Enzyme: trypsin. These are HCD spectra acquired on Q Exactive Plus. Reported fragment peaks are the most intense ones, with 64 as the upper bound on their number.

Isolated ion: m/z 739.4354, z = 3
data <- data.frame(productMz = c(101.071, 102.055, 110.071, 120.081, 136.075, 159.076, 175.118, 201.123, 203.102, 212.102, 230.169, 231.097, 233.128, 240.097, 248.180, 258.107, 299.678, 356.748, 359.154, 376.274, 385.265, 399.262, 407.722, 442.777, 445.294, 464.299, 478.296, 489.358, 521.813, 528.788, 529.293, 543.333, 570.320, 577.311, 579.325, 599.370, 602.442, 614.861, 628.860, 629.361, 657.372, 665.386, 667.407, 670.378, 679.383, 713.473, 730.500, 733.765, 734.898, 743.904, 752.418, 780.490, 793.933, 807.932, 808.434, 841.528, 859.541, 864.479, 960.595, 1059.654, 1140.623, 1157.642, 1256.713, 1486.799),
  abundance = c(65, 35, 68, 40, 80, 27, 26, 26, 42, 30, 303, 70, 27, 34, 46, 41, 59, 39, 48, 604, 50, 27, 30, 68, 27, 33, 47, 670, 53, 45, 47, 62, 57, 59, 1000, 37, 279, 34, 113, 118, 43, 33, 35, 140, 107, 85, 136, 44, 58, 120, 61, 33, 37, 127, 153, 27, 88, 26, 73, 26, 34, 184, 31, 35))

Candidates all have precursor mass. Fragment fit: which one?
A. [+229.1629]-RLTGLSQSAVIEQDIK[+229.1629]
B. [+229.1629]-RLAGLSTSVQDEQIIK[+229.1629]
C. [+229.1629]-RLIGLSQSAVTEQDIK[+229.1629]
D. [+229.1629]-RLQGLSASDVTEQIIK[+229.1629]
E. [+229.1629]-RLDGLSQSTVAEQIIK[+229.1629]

D, [+229.1629]-RLQGLSASDVTEQIIK[+229.1629]. Matched b and y ions per candidate: 3 for A, 10 for B, 3 for C, 20 for D and 10 for E.

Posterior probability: 99%
Annotated peaks:
376.274,y1
489.358,y2
602.442,y3
730.500,y4
859.541,y5
960.595,y6
1059.654,y7
399.262,b5++
442.777,b6++
478.296,b7++
521.813,b8++
1157.642,b9
579.325,b9++
1256.713,b10
628.860,b10++
679.383,b11++
1486.799,b12
743.904,b12++
807.932,b13++
864.479,b14++
713.473,y4-NH3
841.528,y5-H2O
667.407,b4-NH3
780.490,b5-NH3
1140.623,b9-NH3
570.320,b9-H2O++
670.378,b11-H2O++
734.898,b12-H2O++
733.765,precursor-NH3+++
159.076,internal SA
201.123,internal LS
203.102,internal TE-CO
231.097,internal TE
240.097,internal EQ-H2O
258.107,internal EQ
359.154,internal TEQ
101.071,imm. Q
102.055,imm. E
230.169,cleaved tag
629.361,b10++ M+1
808.434,b13++ M+1